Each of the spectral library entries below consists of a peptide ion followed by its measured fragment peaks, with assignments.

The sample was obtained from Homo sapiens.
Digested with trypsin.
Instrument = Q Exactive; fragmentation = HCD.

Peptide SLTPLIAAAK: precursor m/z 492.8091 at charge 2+
```text
101.071[89]
104.053[104]
110.072[172]
120.081[220]
125.107[59]
126.751[48]
128.311[40]
129.102[49] <y1-H2O+>
130.087[94] <y1-NH3+>
136.076[177]
147.113[128] <y1+>
159.091[52]
169.134[236]
173.129[1000] <a2+>
181.098[70]
181.140[94]
183.149[75] <internal PL-CO>
187.144[78] <internal LT-CO>
195.088[93]
197.129[275] <internal LT-H2O>
201.124[467] <b2+>
211.144[100] <internal PL>
215.138[62] <internal LT>
228.136[108]
233.164[77]
256.166[49] <internal IAA>
289.187[63] <y3+>
293.163[49]
302.171[73] <b3+>
342.226[291] <y7++>
356.194[61]
360.224[162] <y4+>
384.246[66]
395.264[93] <internal PLIA>
400.238[46]
414.266[66]
464.325[79]
466.305[72] <internal PLIAA>
469.196[48]
473.307[101] <y5+>
504.257[51]
586.392[143] <y6+>
592.386[112]
675.344[194]
683.447[444] <y7+>
692.402[88]
723.408[92]
784.485[184] <y8+>
788.431[97]
789.442[115]
803.451[68]
846.487[113]
891.501[65]
```
Conf.: very high

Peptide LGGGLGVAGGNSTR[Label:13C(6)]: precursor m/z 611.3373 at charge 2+
```text
120.081[48]
126.390[39]
126.716[38]
136.076[55]
137.117[54]
142.976[36]
143.118[66] <a2+>
167.056[42]
169.098[81]
171.113[100] <b2+>
181.140[105] <y1+>
210.125[40] <b3-H2O+>
228.133[48] <b3+>
229.094[60] <internal GGN>
239.095[225]
239.177[74]
240.134[60]
247.145[118]
252.180[357]
257.161[276] <a4+>
285.010[102]
285.156[421] <b4+>
299.061[196]
342.178[74]
353.219[72]
355.070[591]
357.069[119]
370.245[210] <a5+>
374.080[55]
398.241[46] <b5+>
399.244[47]
416.041[63]
418.995[44]
419.999[85]
427.267[127]
588.335[97]
597.307[499] <y6+>
602.326[60] <precursor-H2O++>
668.343[895] <y7+>
767.409[222] <y8+>
799.802[51]
824.432[1000] <y9+>
937.518[51] <y10+>
994.530[81] <y11+>
1051.552[97] <y12+>
1108.577[156] <y13+>
```
Conf.: very high

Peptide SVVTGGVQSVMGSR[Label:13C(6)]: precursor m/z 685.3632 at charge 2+
```text
122.273[148]
141.174[145]
159.113[996] <a2+>
187.108[1000] <b2+>
194.470[151]
201.123[280] <internal VT>
293.171[170]
315.165[180] <internal VQS>
325.189[223] <y3+>
359.028[365]
360.026[313]
430.091[245]
456.234[360] <y4+>
486.060[194]
642.333[357] <y6+>
642.980[179]
770.390[464] <y7+>
771.381[172]
926.485[311] <y9+>
983.509[840] <y10+>
1084.560[993] <y11+>
1085.544[624] <b12-NH3+>
1183.597[303]
1285.272[205]
```
Conf.: very high